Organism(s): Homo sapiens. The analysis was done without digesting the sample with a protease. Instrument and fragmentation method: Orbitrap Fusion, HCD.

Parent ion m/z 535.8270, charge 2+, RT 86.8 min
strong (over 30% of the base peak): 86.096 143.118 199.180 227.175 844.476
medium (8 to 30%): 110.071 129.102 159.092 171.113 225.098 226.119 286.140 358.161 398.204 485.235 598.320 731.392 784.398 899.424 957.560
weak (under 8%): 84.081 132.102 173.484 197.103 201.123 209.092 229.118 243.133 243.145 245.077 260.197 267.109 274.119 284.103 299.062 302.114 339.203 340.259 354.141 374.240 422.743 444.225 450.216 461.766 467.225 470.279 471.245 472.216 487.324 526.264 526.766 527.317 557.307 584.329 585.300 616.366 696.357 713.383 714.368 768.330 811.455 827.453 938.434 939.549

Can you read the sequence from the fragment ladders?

In neutral form, the 2+ precursor at m/z 535.8270 has a mass of 1069.639 Da.

y ions, from the C-terminus, starting at water plus a proton (19.018):
y1 132.102: +113.084 = L/I
y2 260.197: +128.095 = K
y3 374.240: +114.043 = N
y4 487.324: +113.084 = L/I
y5 616.366: +129.042 = E
y6 731.392: +115.026 = D
y7 844.476: +113.084 = L/I
y8 957.560: +113.084 = L/I
From the end of the y ladder to the whole peptide (MH+): 113.09 = L/I

The b series is read from the N-terminus and starts from a proton (1.007):
b2 227.175: +226.168 = perhaps L/I + L/I
b3 340.259: +113.084 = L/I
b5 584.329: +244.070 = possibly D + E, or M(+15.99) + P (order not shown)
b7 811.455: +227.126 = possibly A + R, or L/I + N, or Q + V (order not shown)
b8 939.549: +128.094 = K
MH+ minus water minus the last b ion: 113.09 = L/I

The matched sequence, LLIDELNKL, has a theoretical mass of 1069.638 Da. The steps do not tell L from I, so the letters chosen there are not shown by the ladders.

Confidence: very high
What each peak is: Imm-L/I = 86.10, y7 = 844.48, a2 = 199.18, b2 = 227.18, y6 = 731.39, int(IDE) = 358.16, y8 = 957.56, int(DE) = 245.08, b8++ = 470.28, int(ID) = 229.12, y2 = 260.20, y3 = 374.24, y1 = 132.10, int(NK) = 243.15, y5 = 616.37, b8 = 939.55, y7-NH3 = 827.45, y7++ = 422.74, Imm-K-NH3 = 84.08, y4 = 487.32, prec-NH3++ = 527.32, int(LIDE) = 471.25, y6-H2O = 713.38, b3 = 340.26, int(ID-CO) = 201.12, y6-NH3 = 714.37, b5 = 584.33, int(EL) = 243.13, b7 = 811.46, b8-NH3++ = 461.77
Apparently also in the isolation window: GLDWLSHEL, 2+, precursor 535.27. Ions: b2 = 171.11, b3 = 286.14, y3 = 398.20, b4 = 472.22, y4 = 485.24, b5 = 585.30, y5 = 598.32, y6 = 784.40, y7 = 899.42, b8 = 938.43